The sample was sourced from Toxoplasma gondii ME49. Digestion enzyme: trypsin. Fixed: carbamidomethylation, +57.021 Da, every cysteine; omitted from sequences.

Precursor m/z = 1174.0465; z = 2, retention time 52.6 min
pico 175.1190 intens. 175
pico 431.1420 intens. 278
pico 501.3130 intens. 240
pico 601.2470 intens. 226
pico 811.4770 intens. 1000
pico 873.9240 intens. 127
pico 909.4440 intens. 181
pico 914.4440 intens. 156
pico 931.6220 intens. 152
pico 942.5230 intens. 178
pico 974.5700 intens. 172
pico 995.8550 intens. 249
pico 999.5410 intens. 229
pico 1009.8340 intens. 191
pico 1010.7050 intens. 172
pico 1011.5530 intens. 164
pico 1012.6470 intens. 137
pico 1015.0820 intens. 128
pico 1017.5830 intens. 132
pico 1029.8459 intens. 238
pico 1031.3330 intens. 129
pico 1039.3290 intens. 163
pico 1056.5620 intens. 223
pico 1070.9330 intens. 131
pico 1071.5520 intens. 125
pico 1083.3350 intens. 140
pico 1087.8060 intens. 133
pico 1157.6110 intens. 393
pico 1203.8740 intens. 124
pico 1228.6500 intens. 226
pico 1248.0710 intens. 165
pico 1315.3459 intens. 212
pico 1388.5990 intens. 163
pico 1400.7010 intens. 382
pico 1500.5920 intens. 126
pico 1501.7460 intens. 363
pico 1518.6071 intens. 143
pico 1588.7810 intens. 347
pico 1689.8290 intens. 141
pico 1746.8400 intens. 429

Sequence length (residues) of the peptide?
24 residues long.

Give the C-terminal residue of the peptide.
Residue: arginine (R).

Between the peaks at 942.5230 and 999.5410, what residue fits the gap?
That is a gap of 57.0180, so it matches glycine (G) (residue mass 57.0215).

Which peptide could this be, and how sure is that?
{"ADEDVAGTSTGDATGGMPNVNLVR": "confident, 99%"}

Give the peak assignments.
175.1190 y1, 431.1420 b4, 501.3130 y4, 601.2470 b6, 811.4770 y7, 873.9240 y18^2+, 909.4440 y19^2+, 942.5230 y8, 999.5410 y9, 1056.5620 y10, 1157.6110 y11, 1228.6500 y12, 1400.7010 y14, 1501.7460 y15, 1518.6071 b17-18, 1588.7810 y16, 1689.8290 y17, 1746.8400 y18

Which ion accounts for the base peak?
You are looking at y7 at m/z 811.4770, which corresponds to the last 7 residues (PNVNLVR), charge 1+.